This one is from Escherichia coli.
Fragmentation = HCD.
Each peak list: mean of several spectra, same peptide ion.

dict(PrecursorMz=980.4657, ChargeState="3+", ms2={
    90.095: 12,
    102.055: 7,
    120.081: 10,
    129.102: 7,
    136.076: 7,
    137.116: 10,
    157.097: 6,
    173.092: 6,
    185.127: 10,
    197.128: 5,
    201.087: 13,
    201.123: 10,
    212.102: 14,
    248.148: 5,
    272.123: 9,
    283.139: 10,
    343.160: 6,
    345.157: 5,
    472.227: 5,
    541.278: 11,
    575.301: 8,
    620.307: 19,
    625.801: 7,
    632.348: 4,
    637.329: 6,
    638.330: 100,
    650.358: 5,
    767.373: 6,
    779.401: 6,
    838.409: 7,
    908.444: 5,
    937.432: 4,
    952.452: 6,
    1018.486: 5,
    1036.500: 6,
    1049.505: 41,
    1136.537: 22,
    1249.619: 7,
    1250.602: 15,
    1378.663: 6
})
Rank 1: EALEK[Carboxymethyl]AEEAGVDLVEISPNAEPPVC[Carboxymethyl]R[Carboxymethyl] (prob. 0.60)
What each peak is: a1 102.055; a2 173.092; b2 201.087; b19-NH3++ 1018.486